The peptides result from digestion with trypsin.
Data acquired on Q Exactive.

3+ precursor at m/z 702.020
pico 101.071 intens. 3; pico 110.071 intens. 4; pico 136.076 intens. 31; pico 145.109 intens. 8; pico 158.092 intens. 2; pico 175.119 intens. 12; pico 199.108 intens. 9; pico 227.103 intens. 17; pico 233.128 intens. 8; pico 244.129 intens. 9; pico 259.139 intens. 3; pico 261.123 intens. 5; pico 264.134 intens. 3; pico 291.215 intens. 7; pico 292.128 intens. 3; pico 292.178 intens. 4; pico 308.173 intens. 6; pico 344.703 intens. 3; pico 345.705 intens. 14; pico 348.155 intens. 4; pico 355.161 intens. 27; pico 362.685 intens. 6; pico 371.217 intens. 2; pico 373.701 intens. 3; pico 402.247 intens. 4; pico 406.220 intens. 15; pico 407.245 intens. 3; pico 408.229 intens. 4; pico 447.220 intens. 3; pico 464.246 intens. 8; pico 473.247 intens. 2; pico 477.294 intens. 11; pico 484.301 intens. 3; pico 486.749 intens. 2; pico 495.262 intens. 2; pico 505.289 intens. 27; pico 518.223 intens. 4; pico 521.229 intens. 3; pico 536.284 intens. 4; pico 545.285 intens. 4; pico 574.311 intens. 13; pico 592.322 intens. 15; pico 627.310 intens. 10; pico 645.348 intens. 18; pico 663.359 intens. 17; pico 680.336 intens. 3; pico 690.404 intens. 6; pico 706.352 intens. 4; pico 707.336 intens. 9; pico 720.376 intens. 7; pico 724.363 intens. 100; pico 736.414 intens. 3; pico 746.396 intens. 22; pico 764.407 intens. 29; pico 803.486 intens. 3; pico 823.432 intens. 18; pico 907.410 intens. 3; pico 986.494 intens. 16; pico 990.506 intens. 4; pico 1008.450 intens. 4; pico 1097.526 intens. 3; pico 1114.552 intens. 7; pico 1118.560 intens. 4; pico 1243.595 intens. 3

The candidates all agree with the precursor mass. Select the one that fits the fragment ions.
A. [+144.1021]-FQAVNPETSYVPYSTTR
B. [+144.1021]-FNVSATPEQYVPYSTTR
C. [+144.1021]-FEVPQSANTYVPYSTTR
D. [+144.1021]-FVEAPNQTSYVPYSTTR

B; [+144.1021]-FNVSATPEQYVPYSTTR. Ion types: b and y; matched: 9 for A, 17 for B, 10 for C and 9 for D.

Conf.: high
Peak assignments: 175.119 [y1] | 464.246 [y4] | 627.310 [y5] | 724.363 [y6] | 362.685 [y6²⁺] | 823.432 [y7] | 986.494 [y8] | 1114.552 [y9] | 1243.595 [y10] | 292.178 [b1] | 406.220 [b2] | 505.289 [b3] | 592.322 [b4] | 663.359 [b5] | 764.407 [b6] | 990.506 [b8] | 1118.560 [b9] | 158.092 [y1-NH3] | 259.139 [y2-NH3] | 447.220 [y4-NH3] | 706.352 [y6-H2O] | 707.336 [y6-NH3] | 1097.526 [y9-NH3] | 574.311 [b4-H2O] | 645.348 [b5-H2O] | 746.396 [b6-H2O] | 477.294 [a3] | 736.414 [a6] | 199.108 [internal TP] | 227.103 [internal PE] | 233.128 [internal PY-CO] | 261.123 [internal PY] | 264.134 [internal QY-CO] | 292.128 [internal QY] | 348.155 [internal PYS] | 355.161 [internal PEQ] | 518.223 [internal PEQY] | 101.071 [imm(Q)] | 136.076 [imm(Y)] | 145.109 [intact tag]